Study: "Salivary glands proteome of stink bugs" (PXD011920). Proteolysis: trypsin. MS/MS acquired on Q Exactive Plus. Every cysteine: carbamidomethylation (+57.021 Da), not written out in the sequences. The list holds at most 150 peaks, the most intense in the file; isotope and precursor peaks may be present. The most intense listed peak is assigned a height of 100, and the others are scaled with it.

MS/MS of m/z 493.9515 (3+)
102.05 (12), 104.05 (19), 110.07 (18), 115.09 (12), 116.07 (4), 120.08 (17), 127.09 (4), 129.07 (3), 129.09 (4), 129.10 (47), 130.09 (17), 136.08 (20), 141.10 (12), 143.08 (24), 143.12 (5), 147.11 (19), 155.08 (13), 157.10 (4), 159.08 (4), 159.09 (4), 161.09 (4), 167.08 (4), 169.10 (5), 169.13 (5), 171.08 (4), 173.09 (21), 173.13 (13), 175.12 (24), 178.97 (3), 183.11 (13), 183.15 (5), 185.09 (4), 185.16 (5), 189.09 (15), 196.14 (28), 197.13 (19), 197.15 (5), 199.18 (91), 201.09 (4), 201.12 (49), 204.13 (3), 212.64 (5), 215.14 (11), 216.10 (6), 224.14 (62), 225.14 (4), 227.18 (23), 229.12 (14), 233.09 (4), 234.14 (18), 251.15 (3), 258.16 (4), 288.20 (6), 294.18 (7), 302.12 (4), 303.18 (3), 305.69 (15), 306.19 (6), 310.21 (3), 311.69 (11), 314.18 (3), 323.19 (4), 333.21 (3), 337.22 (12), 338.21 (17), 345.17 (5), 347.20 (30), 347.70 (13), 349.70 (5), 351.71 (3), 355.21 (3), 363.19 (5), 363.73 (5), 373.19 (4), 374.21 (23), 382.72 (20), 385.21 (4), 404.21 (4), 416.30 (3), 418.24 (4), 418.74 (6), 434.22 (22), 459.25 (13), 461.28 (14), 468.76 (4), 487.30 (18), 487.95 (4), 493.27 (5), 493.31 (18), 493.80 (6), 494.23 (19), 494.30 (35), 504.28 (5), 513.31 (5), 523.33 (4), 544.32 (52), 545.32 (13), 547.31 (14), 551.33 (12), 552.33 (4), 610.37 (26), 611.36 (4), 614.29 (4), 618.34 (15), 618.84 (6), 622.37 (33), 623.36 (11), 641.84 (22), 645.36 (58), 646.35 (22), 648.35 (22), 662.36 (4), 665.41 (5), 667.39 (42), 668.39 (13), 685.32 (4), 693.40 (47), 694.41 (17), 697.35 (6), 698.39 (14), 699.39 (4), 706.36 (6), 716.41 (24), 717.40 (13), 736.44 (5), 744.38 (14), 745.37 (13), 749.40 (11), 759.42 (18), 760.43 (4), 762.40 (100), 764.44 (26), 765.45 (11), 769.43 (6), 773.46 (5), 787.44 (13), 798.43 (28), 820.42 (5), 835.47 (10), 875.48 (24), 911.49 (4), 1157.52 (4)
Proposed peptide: TRPPVAAAATGLAQR
Confidence: 0.99
Other candidates: nothing close
PTMs: none
Calculated monoisotopic mass: 1478.8318 Da
Matched intensity: 27%
Neutral mass: 1478.833 Da
Ions assigned: 175.12 = y1; 258.16 = b2; 294.18 = internal PPV; 303.18 = y2; 311.69 = b6^2+; 314.18 = y6-H2O^2+; 323.19 = y6^2+; 347.20 = b7^2+; 347.70 = b7^2+ iso1; 349.70 = y7-H2O^2+; 355.21 = b3; 374.21 = y3; 382.72 = b8^2+; 385.21 = y8-H2O^2+; 418.24 = b9^2+; 468.76 = b10^2+; 487.30 = y4; 487.95 = p-H2O^3+; 544.32 = y5; 545.32 = y5 iso1; 551.33 = b5; 552.33 = b5 iso1; 622.37 = b6; 645.36 = y6; 693.40 = b7; 694.41 = b7 iso1; 698.39 = y7-H2O; 699.39 = y7-H2O iso1; 716.41 = y7; 736.44 = a8; 764.44 = b8; 765.45 = b8 iso1; 769.43 = y8-H2O; 787.44 = y8; 835.47 = b9; 911.49 = y10-H2O